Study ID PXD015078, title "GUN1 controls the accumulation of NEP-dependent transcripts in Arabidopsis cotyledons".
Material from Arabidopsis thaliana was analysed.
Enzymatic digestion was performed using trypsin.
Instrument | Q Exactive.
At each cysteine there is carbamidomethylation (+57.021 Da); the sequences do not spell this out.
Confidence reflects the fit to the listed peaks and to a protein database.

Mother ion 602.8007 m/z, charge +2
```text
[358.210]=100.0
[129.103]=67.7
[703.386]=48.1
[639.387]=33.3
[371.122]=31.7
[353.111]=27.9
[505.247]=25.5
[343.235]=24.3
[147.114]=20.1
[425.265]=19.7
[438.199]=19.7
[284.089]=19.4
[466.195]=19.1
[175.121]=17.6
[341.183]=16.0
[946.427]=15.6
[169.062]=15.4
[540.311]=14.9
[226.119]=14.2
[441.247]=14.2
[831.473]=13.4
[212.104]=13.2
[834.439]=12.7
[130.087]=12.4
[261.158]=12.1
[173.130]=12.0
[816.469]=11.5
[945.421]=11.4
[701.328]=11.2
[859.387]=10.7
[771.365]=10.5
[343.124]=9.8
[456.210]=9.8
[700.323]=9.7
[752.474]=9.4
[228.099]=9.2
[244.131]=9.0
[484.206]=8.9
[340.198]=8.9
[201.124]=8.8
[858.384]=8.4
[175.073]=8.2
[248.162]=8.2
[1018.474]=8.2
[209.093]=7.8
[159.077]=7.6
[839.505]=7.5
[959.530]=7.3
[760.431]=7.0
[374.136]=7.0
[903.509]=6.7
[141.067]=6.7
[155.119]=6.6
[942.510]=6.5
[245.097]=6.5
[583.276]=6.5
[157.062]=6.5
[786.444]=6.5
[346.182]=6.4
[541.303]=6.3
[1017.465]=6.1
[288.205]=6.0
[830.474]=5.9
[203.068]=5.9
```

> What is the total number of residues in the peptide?
11 amino acid residues.

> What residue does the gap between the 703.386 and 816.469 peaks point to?
The step is 113.083; leucine or isoleucine (L/I) has residue mass 113.084 and matches it.

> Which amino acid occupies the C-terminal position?
K = lysine.

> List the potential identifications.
{"EGDSLVVM(+15.99)PNK": "near certain, 99%"}

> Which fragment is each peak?
129.103 y1-H2O, 130.087 y1-NH3, 147.114 y1, 159.077 a2, 169.062 b2-H2O, 244.131 y2-NH3, 261.158 y2, 284.089 b3-H2O, 340.198 y3-H2O, 341.183 y3-NH3, 346.182 int(VVM(+15.99)), 358.210 y3, 371.122 b4-H2O, 441.247 y4-CH4SO, 484.206 b5-H2O, 505.247 y4, 583.276 b6-H2O, 639.387 y6-CH4SO, 703.386 y6, 752.474 y7-CH4SO, 816.469 y7, 839.505 y8-CH4SO, 903.509 y8

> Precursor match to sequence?
Using the theoretical m/z of 602.7975, one obtains an error of +5.2 ppm.